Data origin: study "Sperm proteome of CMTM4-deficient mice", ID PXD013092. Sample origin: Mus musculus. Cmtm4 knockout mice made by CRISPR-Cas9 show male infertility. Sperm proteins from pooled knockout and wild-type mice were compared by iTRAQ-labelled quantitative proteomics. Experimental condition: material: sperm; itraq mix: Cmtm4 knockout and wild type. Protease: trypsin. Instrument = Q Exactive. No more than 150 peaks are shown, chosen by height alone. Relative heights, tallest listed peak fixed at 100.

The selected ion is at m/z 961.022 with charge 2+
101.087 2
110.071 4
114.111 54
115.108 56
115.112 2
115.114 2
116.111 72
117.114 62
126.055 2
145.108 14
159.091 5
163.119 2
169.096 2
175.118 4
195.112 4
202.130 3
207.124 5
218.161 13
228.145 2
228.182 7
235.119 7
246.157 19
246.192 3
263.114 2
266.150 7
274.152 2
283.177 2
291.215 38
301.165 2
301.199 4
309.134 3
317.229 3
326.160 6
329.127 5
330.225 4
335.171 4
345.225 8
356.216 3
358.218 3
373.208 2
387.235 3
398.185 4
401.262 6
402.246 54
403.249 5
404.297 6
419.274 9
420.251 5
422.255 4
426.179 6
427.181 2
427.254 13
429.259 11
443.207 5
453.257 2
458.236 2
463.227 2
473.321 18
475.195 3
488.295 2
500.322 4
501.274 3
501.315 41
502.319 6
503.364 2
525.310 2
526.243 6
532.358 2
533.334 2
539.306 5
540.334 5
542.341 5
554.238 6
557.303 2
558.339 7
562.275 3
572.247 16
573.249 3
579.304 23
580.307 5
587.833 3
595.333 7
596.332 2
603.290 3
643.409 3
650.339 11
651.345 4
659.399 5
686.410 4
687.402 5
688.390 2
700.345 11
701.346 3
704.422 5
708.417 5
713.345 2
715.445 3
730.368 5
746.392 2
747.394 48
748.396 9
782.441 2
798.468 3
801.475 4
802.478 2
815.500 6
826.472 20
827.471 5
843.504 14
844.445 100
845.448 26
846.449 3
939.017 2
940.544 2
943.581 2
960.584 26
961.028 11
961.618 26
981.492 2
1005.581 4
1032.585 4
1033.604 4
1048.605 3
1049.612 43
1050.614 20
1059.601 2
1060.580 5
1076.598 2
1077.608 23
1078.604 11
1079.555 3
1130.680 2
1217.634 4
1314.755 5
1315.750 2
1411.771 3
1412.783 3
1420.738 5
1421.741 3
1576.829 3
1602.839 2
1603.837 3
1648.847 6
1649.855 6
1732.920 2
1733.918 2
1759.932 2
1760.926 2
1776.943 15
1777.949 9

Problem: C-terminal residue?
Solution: Residue: lysine (K).

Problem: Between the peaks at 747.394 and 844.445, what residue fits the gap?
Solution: The observed gap, 97.051, agrees with the residue mass of proline (P), 97.053.

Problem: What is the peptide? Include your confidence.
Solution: [iTRAQ4plex]-TVGVWRPHPPAC[Carbamidomethyl]QK[iTRAQ4plex] (99%)

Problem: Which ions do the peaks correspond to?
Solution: y6 844.445, reporter ion 116.111, reporter ion 117.114, reporter ion 115.108, reporter ion 114.111, b3 402.246, y5 747.394, a8 1049.612, b4 501.315, y1 291.215, y6 iso1 845.448, y3 579.304, b8 1077.608, b6-NH3 826.472, a8 iso1 1050.614, b1 246.157, a4 473.321, cleaved tag 145.108, a1 218.161, y4 650.339, b8 iso1 1078.604, precursor(2+) 961.028, y5 iso1 748.396, y2 419.274, b2 345.225, internal-PH 235.119, internal-PPA 266.150, b4 iso1 502.319, internal-PPAC[Carbamidomethyl] 426.179, y2-H2O 401.262, internal-PPAC[Carbamidomethyl]Q 554.238, b8-NH3 1060.580, y3 iso1 580.307, y5-NH3 730.368, b8(2+) 539.306, immonium W 159.091, internal-PAC[Carbamidomethyl] 329.127, b3 iso1 403.249, internal-PH-CO 207.124, y10 1420.738, b6-NH3 iso1 827.471, y9-NH3 1217.634, internal-PP 195.112, immonium H 110.071, y4 iso1 651.345, y6 iso2 846.449, y3-NH3 562.275, y12 1576.829, y10 iso1 1421.741, a2 317.229, b9(2+) 587.833, b8-H2O 1059.601, reporter ion 115.114, reporter ion 115.112, internal-PA 169.096, b7 940.544, internal-PPAC[Carbamidomethyl] iso1 427.181

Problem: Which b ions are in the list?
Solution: b1, b2, b3, b4, b7, b8 and b9.

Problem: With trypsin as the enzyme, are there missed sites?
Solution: No site was missed.